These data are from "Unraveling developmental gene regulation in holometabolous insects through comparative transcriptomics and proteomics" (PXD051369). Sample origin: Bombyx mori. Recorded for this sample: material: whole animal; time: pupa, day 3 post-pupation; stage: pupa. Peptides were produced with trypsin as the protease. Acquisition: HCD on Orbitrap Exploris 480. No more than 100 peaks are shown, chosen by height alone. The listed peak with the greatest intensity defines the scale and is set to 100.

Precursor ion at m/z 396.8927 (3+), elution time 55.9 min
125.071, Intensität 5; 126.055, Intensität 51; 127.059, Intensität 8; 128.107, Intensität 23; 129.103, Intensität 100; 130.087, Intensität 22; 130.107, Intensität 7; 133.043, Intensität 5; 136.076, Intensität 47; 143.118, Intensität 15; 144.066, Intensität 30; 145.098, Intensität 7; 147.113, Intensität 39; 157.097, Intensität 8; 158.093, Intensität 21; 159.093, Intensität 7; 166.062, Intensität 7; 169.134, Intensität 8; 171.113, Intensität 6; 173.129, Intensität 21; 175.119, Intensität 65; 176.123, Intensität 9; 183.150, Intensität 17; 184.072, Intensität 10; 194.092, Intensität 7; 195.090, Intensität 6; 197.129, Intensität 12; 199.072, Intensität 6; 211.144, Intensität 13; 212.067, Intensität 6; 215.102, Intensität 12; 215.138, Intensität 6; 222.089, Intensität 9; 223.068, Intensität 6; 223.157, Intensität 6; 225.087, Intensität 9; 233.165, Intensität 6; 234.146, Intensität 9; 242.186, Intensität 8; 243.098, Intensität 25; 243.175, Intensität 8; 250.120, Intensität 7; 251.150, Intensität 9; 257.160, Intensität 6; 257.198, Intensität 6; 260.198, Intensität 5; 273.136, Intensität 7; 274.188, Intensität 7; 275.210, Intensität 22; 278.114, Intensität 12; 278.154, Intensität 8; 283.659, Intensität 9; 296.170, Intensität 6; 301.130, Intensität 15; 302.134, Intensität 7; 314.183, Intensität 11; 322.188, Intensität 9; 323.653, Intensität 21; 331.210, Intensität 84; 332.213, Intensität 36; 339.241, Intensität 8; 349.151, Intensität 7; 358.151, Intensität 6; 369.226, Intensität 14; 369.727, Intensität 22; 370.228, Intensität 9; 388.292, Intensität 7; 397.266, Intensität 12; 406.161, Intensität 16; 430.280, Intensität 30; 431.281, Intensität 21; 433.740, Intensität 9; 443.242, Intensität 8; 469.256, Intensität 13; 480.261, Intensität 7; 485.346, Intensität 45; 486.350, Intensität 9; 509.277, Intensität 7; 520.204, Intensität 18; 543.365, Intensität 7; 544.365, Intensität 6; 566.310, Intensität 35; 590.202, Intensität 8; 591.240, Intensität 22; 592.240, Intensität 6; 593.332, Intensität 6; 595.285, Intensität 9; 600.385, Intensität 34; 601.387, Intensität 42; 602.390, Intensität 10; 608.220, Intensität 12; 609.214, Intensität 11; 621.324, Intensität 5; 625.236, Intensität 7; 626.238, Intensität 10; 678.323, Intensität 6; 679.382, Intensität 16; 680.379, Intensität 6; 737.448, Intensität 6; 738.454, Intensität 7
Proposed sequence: [Acetyl]-AEYNAIPLKK - 0.90
PTMs: acetylation on the N-terminus
Chemical formula: C55H89N13O16
Calculated mass: 1187.6550 Da
Mass error: +1.0 ppm
Bonds covered: 8 of 9
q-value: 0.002
Residues the ladder does not order: A1-E2
Assignments: 129.103 is y1-H2O; 130.087 is y1-NH3; 130.107 is y1-H2O isotope; 136.076 is imm. Y; 147.113 is y1; 215.102 is a2; 225.087 is b2-H2O; 243.098 is b2; 243.175 is y4(2+); 257.198 is y2-H2O; 275.210 is y2; 339.241 is int(PLK); 349.151 is int(YNA); 388.292 is y3; 406.161 is b3; 485.346 is y4; 486.350 is y4 isotope; 520.204 is b4; 591.240 is b5; 592.240 is b5 isotope